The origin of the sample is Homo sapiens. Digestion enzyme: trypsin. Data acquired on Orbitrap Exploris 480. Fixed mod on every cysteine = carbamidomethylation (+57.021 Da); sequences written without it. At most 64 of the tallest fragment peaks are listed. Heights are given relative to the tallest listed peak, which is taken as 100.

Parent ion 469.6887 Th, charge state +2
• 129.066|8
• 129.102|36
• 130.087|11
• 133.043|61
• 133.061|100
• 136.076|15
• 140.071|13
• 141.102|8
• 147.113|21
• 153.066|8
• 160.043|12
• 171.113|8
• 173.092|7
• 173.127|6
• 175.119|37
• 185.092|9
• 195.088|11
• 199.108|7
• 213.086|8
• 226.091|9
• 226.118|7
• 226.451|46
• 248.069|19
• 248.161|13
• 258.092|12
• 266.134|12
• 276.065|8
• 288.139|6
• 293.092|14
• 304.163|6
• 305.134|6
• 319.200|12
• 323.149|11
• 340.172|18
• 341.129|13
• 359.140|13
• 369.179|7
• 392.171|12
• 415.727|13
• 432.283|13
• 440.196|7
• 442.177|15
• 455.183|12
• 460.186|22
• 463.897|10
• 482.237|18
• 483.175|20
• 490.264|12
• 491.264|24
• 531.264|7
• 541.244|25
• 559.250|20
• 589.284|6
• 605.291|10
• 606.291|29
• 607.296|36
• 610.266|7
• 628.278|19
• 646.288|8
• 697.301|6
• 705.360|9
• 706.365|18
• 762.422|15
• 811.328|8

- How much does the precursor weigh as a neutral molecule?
  937.363 Da = 2 × (m/z − 1.00728).

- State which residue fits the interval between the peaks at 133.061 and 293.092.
  The two peaks differ by 160.031; this matches cysteine (C) with carbamidomethylation, residue mass 160.031.

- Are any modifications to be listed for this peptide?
  No, there is none to report.

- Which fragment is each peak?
  133.043 [imm C(cam)], 133.061 [y1], 171.113 [a2], 199.108 [b2], 276.065 [y2-NH3], 293.092 [y2], 341.129 [b3-H2O], 359.140 [b3], 442.177 [b4-H2O], 460.186 [b4], 541.244 [b5-H2O], 559.250 [b5], 628.278 [b6-H2O], 646.288 [b6]

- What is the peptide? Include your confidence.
  TPCTVSCN 0.99

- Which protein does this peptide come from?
  Fibrinogen beta chain (FGB, P02675), residues 225 to 232.

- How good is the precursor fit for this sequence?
  With a calculated m/z of 469.6890, the error comes to -0.5 ppm.

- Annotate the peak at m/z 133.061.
  It is y1 at m/z 133.061: the last residue (N), charge 1+.